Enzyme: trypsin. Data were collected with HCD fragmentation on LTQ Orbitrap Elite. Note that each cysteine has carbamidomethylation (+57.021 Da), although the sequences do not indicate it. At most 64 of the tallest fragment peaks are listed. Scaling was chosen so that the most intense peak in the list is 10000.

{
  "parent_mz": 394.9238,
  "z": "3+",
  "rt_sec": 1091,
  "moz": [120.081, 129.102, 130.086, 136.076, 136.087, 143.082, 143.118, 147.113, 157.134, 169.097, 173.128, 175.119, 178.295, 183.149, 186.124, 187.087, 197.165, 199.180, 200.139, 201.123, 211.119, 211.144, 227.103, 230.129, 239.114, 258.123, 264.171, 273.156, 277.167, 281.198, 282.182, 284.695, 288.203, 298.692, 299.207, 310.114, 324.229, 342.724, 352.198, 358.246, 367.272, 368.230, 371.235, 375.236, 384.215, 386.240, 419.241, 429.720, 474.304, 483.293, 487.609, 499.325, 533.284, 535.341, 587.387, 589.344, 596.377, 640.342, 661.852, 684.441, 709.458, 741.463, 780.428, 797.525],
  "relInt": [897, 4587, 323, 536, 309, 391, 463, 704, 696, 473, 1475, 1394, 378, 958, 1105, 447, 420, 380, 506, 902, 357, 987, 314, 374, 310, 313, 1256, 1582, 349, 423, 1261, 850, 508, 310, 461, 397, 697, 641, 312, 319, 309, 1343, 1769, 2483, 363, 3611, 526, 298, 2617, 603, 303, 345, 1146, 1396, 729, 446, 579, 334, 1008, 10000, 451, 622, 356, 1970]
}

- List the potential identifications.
  ISGKLPLVSLR
Reliability: 0.99

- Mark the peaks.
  {"a(2)": 173.128, "y(1)": 175.119, "internal LP-CO": 183.149, "internal GK": 186.124, "b(2)": 201.123, "internal LP": 211.144, "internal SGK": 273.156, "y(2)": 288.203, "b(6)++": 298.692, "internal GKL": 299.207, "internal LPL": 324.229, "y(6)++": 342.724, "a(4)": 358.246, "b(4)-H2O": 368.230, "y(3)": 375.236, "b(4)": 386.240, "y(4)": 474.304, "b(5)": 499.325, "y(10)++": 535.341, "y(5)": 587.387, "b(6)": 596.377, "y(6)": 684.441, "b(7)": 709.458, "y(7)": 797.525}

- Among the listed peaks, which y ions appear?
  y1, y2, y3, y4, y5, y6, y7 and y10.

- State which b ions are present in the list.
  b2, b4, b5, b6 and b7.